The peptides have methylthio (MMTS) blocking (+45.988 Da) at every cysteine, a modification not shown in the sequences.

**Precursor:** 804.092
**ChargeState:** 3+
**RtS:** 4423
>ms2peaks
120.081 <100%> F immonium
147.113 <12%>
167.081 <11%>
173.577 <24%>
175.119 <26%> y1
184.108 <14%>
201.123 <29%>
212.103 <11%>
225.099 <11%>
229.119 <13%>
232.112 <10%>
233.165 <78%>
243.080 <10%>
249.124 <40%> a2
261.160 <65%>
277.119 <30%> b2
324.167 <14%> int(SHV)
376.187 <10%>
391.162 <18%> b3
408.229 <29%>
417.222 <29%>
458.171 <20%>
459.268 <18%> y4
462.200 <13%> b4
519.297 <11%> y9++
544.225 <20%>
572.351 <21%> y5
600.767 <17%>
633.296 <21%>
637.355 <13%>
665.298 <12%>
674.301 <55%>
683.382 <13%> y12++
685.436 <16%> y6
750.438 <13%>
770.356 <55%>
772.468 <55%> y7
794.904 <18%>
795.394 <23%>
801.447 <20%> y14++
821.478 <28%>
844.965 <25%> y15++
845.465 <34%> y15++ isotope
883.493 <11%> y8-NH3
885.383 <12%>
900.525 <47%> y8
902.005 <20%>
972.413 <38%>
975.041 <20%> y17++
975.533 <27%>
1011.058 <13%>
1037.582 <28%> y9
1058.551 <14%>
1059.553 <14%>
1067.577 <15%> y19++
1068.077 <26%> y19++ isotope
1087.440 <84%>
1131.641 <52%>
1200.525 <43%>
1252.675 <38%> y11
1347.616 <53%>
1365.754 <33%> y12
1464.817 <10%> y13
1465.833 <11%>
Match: FENAFLSHVISQHQSLLGNIR
Match probability: 0.99
PTMs: none; Formula: C108H168N32O31; Monoisotopic mass: 2409.2553 Da; Cleavages seen: 15 of 20; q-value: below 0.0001; Precursor neutral mass: 2409.254 Da; Residues the ladder does not order: F1-E2, F5-L6, S11-Q12, G18-I20
Apparently also in the isolation window: QMTDPNVALTFLEK/2 at m/z 803.91, with y1 147.113, y5 637.355, y6 750.438, y7 821.478, y10 1131.641

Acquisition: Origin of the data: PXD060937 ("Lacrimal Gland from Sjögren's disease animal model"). The sample was obtained from Mus musculus. Conditions of this sample: material: lacrimal gland; strain: NOR/LtJ (NOD-derived); health: Sjögren's disease model (dry eye); time: 38 weeks of age; extract: urea lysate, S-Trap tryptic digest. Protease used: trypsin. Instrument: Orbitrap Fusion ETD, HCD.